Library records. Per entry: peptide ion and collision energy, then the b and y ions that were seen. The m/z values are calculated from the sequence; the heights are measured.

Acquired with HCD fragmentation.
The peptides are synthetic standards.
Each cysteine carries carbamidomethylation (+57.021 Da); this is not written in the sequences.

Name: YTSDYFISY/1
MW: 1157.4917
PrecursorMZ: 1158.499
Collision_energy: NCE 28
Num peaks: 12
182.081 30 y1
265.118 270 b2
269.113 200 y2
352.150 50 b3
382.197 60 y3
467.177 999 b4
529.266 60 y4
630.241 450 b5
692.329 20 y5
777.309 719 b6
890.393 270 b7
977.425 80 b8

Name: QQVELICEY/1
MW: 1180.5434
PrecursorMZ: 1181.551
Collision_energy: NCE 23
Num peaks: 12
257.124 70 b2
356.193 60 b3
471.154 200 y3
485.235 170 b4
584.238 100 y4
598.320 619 b5
697.323 110 y5
711.404 999 b6
826.365 170 y6
871.434 260 b7
925.434 110 y7
1000.477 420 b8

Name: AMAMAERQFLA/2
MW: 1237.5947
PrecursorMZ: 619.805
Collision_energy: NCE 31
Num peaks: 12
203.085 719 b2
203.139 210 y2
274.122 549 b3
405.162 50 b4
445.205 80 b8++
634.367 150 y5
761.343 60 b7
763.410 220 y6
834.447 639 y7
889.402 250 b8
965.487 380 y8
1036.524 999 y9

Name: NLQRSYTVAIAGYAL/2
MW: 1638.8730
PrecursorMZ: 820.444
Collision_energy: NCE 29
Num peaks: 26
132.102 50 y1
203.139 270 y2
228.134 40 b2
366.202 60 y3
423.224 80 y4
432.222 70 b7++
481.756 250 b8++
494.261 110 y5
512.294 40 b4
517.275 999 b9++
573.817 400 b10++
599.326 40 b5
607.345 40 y6
609.336 290 b11++
637.846 190 b12++
678.382 40 y7
754.896 20 b14++
762.389 80 b6
863.437 150 b7
962.505 350 b8
1033.542 979 b9
1146.627 569 b10
1217.664 410 b11
1274.685 729 b12
1284.695 50 y12
1437.749 70 b13

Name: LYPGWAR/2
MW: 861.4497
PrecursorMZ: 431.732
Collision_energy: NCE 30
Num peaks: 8
175.119 60 y1
246.156 30 y2
277.155 60 b2
293.658 649 y5++
432.235 90 y3
489.257 320 y4
586.310 999 y5
749.373 20 y6

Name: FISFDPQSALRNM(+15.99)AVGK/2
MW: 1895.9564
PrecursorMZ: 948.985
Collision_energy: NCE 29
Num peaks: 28
147.113 91 y1
204.134 227 y2
261.160 295 b2
303.203 68 y3
348.192 159 b3
374.240 91 y4
610.287 182 b5
644.346 999 y12++
701.859 68 y13++
707.340 23 b6
775.393 114 y14++
791.419 45 y7
797.888 45 b14++
818.909 340 y15++
835.398 68 b7
847.422 68 b15++
875.451 68 y16++
875.933 45 b16++
975.540 45 y9
1062.572 91 y10
1190.631 45 y11
1262.653 45 b11
1287.684 545 y12
1402.711 91 y13
1523.731 45 b13
1594.768 23 b14
1636.811 91 y15
1693.837 45 b15

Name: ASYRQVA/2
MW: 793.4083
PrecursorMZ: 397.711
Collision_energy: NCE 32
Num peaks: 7
159.076 240 b2
473.283 300 y4
478.241 460 b4
606.299 689 b5
636.346 999 y5
705.368 230 b6
723.378 819 y6

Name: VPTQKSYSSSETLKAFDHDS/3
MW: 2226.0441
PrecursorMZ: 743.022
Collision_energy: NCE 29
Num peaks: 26
197.128 428 b2
221.077 285 y2
358.136 571 y3
410.185 143 y7++
426.235 143 b4
466.727 143 y8++
473.163 285 y4
517.251 143 y9++
554.330 285 b5
597.786 285 b11++
620.231 428 y5
648.309 285 b12++
691.268 856 y6
712.320 143 y13++
768.899 143 b14++
793.852 143 y14++
804.425 285 b7
819.363 999 y7
837.368 714 y15++
901.416 856 y16++
932.447 285 y8
935.465 428 b17++
965.445 143 y17++
1015.969 571 y18++
1033.495 285 y9
1064.495 285 y19++

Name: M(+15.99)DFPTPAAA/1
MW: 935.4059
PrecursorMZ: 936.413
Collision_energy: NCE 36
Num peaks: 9
161.092 70 y2
232.129 100 y3
263.070 999 b2
329.182 829 y4
410.138 979 b3
430.230 60 y5
507.191 30 b4
527.282 40 y6
674.351 20 y7

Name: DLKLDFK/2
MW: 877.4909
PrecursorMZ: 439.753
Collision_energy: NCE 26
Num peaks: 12
147.113 130 y1
229.118 70 b2
294.181 999 y2
325.697 100 y5++
357.213 110 b3
382.239 410 y6++
409.208 40 y3
470.297 110 b4
522.292 160 y4
585.324 370 b5
650.387 180 y5
732.393 20 b6

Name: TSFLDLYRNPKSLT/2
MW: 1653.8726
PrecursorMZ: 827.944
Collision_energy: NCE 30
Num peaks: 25
120.066 40 y1
189.087 250 b2
336.155 390 b3
448.277 50 y4
449.239 110 b4
545.329 220 y5
555.783 40 b9++
564.266 260 b5
603.828 70 y10++
659.372 370 y6
660.370 180 y11++
668.356 110 b11++
677.350 80 b6
711.872 999 b12++
733.904 220 y12++
768.414 420 b13++
777.420 190 y13++
815.473 190 y7
978.537 370 y8
996.515 160 b8
1091.621 190 y9
1110.558 490 b9
1206.648 509 y10
1319.732 200 y11
1335.706 130 b11